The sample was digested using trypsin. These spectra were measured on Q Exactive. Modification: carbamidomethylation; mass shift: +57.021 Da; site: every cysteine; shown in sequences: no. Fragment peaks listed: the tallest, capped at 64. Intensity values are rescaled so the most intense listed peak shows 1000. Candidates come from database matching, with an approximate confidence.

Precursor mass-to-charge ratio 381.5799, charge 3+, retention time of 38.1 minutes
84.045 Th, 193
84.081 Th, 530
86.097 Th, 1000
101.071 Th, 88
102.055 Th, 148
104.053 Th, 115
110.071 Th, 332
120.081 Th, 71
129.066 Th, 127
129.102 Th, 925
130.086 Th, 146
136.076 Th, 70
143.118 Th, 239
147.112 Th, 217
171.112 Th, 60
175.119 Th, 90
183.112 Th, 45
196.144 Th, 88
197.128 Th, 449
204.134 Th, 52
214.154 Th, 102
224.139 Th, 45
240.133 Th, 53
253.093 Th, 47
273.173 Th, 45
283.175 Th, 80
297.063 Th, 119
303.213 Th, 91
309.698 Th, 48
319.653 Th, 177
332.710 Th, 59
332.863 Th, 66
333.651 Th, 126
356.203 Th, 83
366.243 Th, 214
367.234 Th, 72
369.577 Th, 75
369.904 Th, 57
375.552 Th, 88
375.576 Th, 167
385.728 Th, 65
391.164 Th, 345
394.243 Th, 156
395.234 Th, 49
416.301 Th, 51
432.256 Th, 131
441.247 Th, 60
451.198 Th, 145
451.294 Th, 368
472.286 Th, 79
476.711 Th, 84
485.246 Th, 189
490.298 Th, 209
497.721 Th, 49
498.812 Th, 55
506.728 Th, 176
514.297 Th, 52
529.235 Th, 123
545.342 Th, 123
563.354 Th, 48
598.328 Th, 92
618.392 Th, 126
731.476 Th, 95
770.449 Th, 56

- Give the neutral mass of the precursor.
  Take the m/z, subtract 1.00728, multiply what remains by 3, and you get 1141.718 Da.

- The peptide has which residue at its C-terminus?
  K = lysine.

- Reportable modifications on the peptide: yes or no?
  No reportable modification.

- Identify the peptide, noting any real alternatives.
  QIGIIKTNKK 0.99

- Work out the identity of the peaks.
  86.097 is immonium L/I, 129.102 is y1-H2O, 84.081 is immonium K-NH3, 451.294 is y8^2, 147.112 is y1, 366.243 is y6^2, 490.298 is y4, 84.045 is immonium Q-NH3, 375.576 is precursor-H2O^3, 394.243 is b4-H2O, 130.086 is y1-NH3, 618.392 is y5, 214.154 is a2, 731.476 is y6, 101.071 is a1, 472.286 is y4-H2O, 498.812 is b9^2, 309.698 is y5^2, 224.139 is b2-H2O

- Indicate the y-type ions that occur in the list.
  y1, y4, y5, y6 and y8.

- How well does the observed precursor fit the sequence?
  That is an error of -0.4 ppm, since the calculated m/z is 381.5800.